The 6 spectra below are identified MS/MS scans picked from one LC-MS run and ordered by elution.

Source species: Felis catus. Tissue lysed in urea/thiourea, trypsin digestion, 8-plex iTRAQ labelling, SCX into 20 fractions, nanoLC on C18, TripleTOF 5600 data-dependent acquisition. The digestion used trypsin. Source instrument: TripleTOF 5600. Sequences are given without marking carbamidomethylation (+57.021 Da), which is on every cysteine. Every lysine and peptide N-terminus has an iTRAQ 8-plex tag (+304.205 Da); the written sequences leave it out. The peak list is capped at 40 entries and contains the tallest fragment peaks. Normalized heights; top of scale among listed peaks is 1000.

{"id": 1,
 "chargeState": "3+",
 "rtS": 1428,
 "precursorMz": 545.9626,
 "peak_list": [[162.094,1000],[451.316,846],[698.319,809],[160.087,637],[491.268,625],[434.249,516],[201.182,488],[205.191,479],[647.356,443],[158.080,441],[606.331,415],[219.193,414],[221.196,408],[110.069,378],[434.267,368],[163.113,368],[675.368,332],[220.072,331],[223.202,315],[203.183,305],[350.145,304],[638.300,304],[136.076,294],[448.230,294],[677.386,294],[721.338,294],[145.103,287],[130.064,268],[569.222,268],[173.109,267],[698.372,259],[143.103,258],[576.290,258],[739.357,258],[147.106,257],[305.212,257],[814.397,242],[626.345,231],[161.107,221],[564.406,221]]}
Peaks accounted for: 451.316 [y1+], 434.249 [b1+], 491.268 [b2+], 638.300 [b3+], 739.357 [b4+], 721.338 [b4-H2O+]
Proposed peptides:
  EGM[+15.9949]TAFVEK (prob. 0.99)
Bonds covered: 5 of 8
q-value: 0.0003
Order not fixed by the main ion series: A5-E8

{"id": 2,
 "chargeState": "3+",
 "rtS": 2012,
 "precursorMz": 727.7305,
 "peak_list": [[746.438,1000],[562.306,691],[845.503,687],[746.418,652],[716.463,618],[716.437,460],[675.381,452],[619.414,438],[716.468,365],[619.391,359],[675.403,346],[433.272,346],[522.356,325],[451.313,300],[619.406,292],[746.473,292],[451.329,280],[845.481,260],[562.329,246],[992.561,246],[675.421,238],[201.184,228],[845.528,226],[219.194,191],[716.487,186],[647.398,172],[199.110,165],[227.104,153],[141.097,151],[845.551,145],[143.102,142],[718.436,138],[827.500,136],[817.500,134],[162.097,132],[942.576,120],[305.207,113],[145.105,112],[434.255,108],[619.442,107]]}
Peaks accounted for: 451.313 [y1+], 522.356 [y2+], 619.406 [y3+], 716.463 [y4+], 433.272 [b1+], 562.306 [b2+], 675.403 [b3+], 746.438 [b4+], 845.503 [b5+], 992.561 [b6+], 827.500 [b5-H2O+], 647.398 [a3+], 718.436 [a4+], 227.104 [internal PE]
Proposed peptides:
  QELAVFCSPEPPAK (prob. 0.99)
Bonds covered: 10 of 13
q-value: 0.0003
Order not fixed by the main ion series: C7-E10

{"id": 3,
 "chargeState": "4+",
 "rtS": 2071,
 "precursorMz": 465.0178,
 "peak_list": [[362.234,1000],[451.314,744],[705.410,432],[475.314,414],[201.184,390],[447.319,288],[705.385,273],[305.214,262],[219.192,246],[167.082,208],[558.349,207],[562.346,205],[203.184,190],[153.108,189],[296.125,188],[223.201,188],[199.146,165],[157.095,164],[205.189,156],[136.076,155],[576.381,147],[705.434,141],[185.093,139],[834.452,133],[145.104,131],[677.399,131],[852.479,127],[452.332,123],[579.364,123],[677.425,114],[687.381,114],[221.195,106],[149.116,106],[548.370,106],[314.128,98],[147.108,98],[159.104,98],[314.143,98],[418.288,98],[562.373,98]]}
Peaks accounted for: 451.314 [y1+], 362.234 [b1+], 475.314 [b2+], 705.410 [b4+], 852.479 [b5+], 562.346 [y2-NH3+], 558.349 [b3-H2O+], 834.452 [b5-H2O+], 447.319 [a2+], 548.370 [a3+], 167.082 [internal PS-H2O], 185.093 [internal PS], 305.214 [whole tag]
Proposed peptides:
  GLTEFPSELQK (prob. 0.99)
Bonds covered: 5 of 10
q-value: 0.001
Order not fixed by the main ion series: T3-E4, P6-Q10

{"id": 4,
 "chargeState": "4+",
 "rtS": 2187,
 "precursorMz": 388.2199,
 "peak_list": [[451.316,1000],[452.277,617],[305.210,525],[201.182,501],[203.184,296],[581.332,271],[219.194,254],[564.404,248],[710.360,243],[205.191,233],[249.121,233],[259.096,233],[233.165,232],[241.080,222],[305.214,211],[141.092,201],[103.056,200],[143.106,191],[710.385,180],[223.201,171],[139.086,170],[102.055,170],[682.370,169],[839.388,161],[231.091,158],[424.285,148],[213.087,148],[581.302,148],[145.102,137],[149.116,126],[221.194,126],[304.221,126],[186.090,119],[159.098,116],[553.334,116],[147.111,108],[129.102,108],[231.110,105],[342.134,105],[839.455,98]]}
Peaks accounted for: 451.316 [y1+], 564.404 [y2+], 452.277 [b1+], 581.332 [b2+], 710.360 [b3+], 424.285 [a1+], 553.334 [a2+], 682.370 [a3+], 102.055 [E immonium], 305.210 [whole tag]
Proposed peptides:
  FEEEFIK (prob. 0.98)
Bonds covered: 5 of 6
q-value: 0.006
Order not fixed by the main ion series: E4-F5

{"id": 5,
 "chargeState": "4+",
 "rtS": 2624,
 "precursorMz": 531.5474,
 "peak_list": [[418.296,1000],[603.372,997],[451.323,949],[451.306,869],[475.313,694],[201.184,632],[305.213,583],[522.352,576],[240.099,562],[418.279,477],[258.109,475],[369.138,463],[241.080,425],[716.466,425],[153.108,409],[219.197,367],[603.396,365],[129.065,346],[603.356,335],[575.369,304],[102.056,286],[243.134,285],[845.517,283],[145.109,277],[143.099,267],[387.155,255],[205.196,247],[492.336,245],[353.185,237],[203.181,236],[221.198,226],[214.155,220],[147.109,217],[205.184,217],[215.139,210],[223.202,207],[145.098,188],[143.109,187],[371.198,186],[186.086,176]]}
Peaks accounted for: 451.323 [y1+], 522.352 [y2+], 418.296 [b1+], 475.313 [b2+], 603.372 [b3+], 716.466 [b4+], 845.517 [b5+], 102.056 [E immonium], 305.213 [whole tag]
Proposed peptides:
  IGQLEEQLEQEAK (prob. 0.99)
Bonds covered: 7 of 12
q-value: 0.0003
Order not fixed by the main ion series: E6-E11

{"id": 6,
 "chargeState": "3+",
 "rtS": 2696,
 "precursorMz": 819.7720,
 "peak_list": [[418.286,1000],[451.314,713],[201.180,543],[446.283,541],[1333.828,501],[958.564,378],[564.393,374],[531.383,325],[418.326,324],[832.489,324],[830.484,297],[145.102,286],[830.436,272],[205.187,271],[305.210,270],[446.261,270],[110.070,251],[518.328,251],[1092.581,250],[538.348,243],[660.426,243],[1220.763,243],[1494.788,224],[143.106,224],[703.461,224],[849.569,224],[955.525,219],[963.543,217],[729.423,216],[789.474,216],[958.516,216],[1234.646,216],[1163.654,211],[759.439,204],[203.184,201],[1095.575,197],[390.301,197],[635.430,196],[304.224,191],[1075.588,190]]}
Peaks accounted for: 446.261 [y4+], 759.439 [y7+], 830.484 [y8+], 958.516 [y9+], 1095.575 [y10+], 1494.788 [y14+], 418.286 [b1+], 703.461 [b4+], 832.489 [b5+], 963.543 [b6+], 1092.581 [b7+], 1234.646 [b9+], 390.301 [a1+], 110.070 [H immonium], 305.210 [whole tag]
Proposed peptides:
  LATLEMEAAQHQAVVDGLTR (prob. 0.90)
Bonds covered: 11 of 19
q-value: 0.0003
Order not fixed by the main ion series: A2-L4, V14-D16, G17-R20